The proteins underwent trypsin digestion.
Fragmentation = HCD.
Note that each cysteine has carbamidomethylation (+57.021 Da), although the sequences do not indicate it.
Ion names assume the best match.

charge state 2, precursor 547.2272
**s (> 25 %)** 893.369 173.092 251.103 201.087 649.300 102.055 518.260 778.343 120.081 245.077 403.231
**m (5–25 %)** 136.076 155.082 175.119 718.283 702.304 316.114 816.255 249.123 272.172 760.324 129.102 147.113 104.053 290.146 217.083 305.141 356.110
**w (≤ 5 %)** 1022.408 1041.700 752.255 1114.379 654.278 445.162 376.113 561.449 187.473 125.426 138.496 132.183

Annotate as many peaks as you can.
175.119 is y1 +R | 290.146 is y2 +D | 403.231 is y3 +L | 518.260 is y4 +D | 649.300 is y5 +M | 778.343 is y6 +E | 893.369 is y7 +D | 1022.408 is y8 +E | 201.087 is b2 +AE | 316.114 is b3 +D | 445.162 is b4 +E | 760.324 is y6-H2O | 173.092 is a2 | 217.083 is int(ED-CO) | 245.077 is int(ED) | 102.055 is immonium E | 104.053 is immonium M

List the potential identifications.
AEDEMDLDR
Estimated probability: 99%

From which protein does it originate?
Adenine DNA glycosylase (MUTYH, Q9UIF7), residues 114 to 122.